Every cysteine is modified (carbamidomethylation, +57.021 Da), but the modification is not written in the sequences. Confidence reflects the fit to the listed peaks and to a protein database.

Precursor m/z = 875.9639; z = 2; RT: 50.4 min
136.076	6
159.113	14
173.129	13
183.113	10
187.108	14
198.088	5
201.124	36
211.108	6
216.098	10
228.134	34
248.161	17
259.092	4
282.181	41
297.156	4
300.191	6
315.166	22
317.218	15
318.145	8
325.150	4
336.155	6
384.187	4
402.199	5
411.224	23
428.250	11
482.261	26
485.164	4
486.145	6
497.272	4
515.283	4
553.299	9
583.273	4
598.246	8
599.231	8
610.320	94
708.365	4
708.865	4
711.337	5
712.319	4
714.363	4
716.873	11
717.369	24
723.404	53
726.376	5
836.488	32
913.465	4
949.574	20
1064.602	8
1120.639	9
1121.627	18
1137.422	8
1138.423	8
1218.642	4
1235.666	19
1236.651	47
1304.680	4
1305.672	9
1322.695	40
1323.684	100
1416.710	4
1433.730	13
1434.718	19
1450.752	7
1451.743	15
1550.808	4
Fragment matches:
* 248.161 = y2
* 411.224 = y3
* 482.261 = y4
* 553.299 = y5
* 610.320 = y6
* 723.404 = y7
* 836.488 = y8
* 949.574 = y9
* 1064.602 = y10
* 1121.627 = y11
* 1236.651 = y12
* 1323.684 = y13
* 1451.743 = y14
* 726.376 = y14 2+
* 1550.808 = y15
* 201.124 = b2
* 300.191 = b3
* 428.250 = b4
* 515.283 = b5
* 1218.642 = y12-H2O
* 1305.672 = y13-H2O
* 1433.730 = y14-H2O
* 1434.718 = y14-NH3
* 717.369 = y14-H2O 2+
* 183.113 = b2-H2O
* 282.181 = b3-H2O
* 497.272 = b5-H2O
* 1322.695 = b14-H2O
* 173.129 = a2
* 159.113 = internal-SV-CO
* 187.108 = internal-SV
* 198.088 = internal-QS-H2O
* 216.098 = internal-QS
* 228.134 = internal-VQ
* 297.156 = internal-SVQ-H2O
* 315.166 = internal-SVQ
* 318.145 = internal-AYT-H2O
* 336.155 = internal-AYT
* 402.199 = internal-SVQS
* 136.076 = imm(Y)
Candidates:
1. ISVQSN[+0.9840]GN[+0.9840]LLIGAAYTK 0.99
Molecular formula: C77H127N19O27
Theoretical neutral mass: 1749.9149 Da
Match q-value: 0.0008
Neutral mass: 1749.913 Da

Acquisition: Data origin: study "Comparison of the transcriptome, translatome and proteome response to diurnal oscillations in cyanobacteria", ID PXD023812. The analysed material came from Synechocystis sp. PCC 6803 substr. GT-I. Experimental condition: strain: PCC 6803 substrain GT-I; material: cells; medium: BG-11; setting: turbidostat photobioreactor, artificial day-night light regime, 7% CO2. Digestion: trypsin. Fragmentation by HCD; spectra measured on Q Exactive HF.